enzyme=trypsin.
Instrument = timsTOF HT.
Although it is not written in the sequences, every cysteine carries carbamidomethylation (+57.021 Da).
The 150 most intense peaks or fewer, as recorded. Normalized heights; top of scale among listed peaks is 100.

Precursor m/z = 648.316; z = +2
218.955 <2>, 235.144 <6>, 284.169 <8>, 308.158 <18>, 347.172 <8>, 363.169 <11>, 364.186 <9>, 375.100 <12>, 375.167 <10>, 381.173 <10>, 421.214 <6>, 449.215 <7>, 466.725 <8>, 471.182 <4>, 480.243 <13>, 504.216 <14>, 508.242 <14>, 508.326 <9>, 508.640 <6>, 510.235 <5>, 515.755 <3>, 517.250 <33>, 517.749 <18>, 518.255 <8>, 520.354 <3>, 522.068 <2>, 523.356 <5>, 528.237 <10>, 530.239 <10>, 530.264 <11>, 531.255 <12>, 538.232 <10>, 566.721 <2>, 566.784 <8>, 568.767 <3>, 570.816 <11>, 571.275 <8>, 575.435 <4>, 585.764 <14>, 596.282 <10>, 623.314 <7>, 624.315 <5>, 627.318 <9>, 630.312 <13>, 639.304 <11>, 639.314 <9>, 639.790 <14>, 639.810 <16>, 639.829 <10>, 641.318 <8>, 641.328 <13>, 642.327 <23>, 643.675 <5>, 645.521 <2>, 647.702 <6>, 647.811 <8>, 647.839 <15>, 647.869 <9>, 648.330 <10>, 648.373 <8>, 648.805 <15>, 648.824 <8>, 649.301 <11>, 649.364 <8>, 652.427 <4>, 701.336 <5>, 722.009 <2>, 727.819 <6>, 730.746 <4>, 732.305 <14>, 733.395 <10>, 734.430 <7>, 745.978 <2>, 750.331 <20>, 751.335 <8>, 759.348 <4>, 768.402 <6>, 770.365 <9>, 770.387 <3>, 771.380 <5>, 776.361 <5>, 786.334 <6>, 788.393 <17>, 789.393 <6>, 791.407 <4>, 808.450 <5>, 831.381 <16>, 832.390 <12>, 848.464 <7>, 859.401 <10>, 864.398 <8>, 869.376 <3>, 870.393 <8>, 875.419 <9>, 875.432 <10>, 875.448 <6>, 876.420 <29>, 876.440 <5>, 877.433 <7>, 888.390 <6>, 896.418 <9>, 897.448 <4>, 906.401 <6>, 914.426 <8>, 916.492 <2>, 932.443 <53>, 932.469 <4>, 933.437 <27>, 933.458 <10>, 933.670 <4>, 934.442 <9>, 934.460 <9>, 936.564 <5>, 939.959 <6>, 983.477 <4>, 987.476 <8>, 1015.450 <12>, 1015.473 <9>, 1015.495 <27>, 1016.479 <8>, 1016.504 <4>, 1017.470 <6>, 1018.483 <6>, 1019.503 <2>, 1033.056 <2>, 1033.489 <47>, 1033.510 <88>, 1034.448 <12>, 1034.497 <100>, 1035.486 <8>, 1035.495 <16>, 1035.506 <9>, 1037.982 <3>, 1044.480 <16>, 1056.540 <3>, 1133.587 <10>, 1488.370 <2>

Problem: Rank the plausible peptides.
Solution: YVTGSFIEDHK, very strong

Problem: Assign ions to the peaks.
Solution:
235.144 a2+
284.169 y2+
364.186 b3+
421.214 b4+
466.725 y8++
480.243 a5+
508.242 b5+
510.235 y4-H2O+
517.250 y9++
517.749 y9++ 13C
518.255 y9++ 13C2
528.237 y4+
566.784 y10++
623.314 y5-H2O+
624.315 y5-H2O+ 13C
639.314 parent-H2O++
639.810 parent-NH3++
641.328 y5+
768.402 b7+
770.387 y6-H2O+
771.380 y6-NH3+
788.393 y6+
789.393 y6+ 13C
875.419 y7+
897.448 b8+
914.426 y8-H2O+
932.443 y8+
1015.495 y9-H2O+
1016.504 y9-H2O+ 13C
1033.489 y9+

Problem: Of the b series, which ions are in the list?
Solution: b3, b4, b5, b7 and b8.

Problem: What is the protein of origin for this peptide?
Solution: GTP-binding protein (NEF87_002639, A0ABY6HUX2), residues 26 to 36.